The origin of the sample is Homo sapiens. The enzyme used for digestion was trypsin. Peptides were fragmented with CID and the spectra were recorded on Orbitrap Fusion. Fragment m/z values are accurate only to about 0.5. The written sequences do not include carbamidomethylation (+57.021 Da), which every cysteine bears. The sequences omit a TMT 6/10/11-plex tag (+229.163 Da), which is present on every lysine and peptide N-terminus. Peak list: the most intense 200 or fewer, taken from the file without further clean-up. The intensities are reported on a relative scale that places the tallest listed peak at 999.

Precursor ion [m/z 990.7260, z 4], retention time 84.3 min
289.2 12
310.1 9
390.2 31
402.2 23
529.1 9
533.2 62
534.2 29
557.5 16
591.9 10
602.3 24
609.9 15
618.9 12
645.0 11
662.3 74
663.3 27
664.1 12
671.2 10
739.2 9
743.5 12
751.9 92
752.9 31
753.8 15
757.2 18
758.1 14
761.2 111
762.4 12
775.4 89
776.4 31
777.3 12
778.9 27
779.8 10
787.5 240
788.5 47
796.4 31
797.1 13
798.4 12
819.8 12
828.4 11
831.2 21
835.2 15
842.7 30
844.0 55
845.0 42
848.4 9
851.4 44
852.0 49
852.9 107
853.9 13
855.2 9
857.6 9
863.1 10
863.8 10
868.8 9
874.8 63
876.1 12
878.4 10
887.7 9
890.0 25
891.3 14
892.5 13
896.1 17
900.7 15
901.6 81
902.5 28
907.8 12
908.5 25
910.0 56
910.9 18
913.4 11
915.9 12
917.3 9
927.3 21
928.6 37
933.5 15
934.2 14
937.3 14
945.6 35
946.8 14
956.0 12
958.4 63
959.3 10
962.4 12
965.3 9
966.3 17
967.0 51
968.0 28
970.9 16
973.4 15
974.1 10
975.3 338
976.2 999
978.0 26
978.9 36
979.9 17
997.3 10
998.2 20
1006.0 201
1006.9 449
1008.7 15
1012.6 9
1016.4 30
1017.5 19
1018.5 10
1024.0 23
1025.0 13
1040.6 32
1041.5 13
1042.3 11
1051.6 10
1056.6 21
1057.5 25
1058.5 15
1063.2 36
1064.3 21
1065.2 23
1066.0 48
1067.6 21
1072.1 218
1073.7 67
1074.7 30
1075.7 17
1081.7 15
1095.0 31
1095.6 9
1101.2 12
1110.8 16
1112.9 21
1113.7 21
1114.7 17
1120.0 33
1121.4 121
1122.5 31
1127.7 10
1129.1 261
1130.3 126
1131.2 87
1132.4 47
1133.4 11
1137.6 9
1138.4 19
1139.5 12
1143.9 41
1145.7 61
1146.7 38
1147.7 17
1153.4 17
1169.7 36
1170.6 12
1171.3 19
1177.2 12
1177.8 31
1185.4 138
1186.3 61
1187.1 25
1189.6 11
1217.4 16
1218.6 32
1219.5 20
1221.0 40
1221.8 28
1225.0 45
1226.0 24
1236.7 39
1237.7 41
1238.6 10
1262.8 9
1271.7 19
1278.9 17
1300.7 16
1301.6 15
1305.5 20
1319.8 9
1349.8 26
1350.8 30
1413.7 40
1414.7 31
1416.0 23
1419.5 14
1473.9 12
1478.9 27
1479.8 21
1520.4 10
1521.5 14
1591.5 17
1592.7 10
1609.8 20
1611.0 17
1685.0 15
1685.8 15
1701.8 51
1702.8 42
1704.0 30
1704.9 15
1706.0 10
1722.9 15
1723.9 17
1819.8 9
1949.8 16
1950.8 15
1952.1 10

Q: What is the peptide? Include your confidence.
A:
* CPDGGDNADSSNTALNMPVIPMNTIAEAVIEMINR (confidence 99%)

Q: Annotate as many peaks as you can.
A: 390.2 b1, 402.2 y3, 533.2 y4, 534.2 y4 13C, 602.3 b3, 662.3 y5, 663.3 y5 13C, 751.9 b13-H2O²⁺, 761.2 b13²⁺, 775.4 y6, 776.4 y6 13C, 787.5 b14-H2O²⁺, 831.2 b6, 852.9 b15²⁺, 945.6 y8, 946.8 y8 13C, 975.3 b17²⁺, 1006.0 y18²⁺, 1016.4 b8, 1017.5 b8 13C, 1024.0 b18²⁺, 1056.6 y9-H2O, 1073.7 b19²⁺, 1121.4 b20-H2O²⁺ or b20-NH3²⁺, 1145.7 y10, 1146.7 y10 13C, 1185.4 y21²⁺, 1218.6 b10, 1219.5 b10 13C, 1701.8 y15, 1702.8 y15 13C

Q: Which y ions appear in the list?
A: y3, y4, y5, y6, y8, y10, y15, y18 and y21.

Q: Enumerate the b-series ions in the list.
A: b1, b3, b6, b8, b10, b13, b15, b17, b18 and b19.

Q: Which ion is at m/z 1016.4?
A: The peak at m/z 1016.4 is assigned to b8, which represents the first 8 residues (CPDGGDNA), charge 1+.

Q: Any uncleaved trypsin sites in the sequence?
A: None.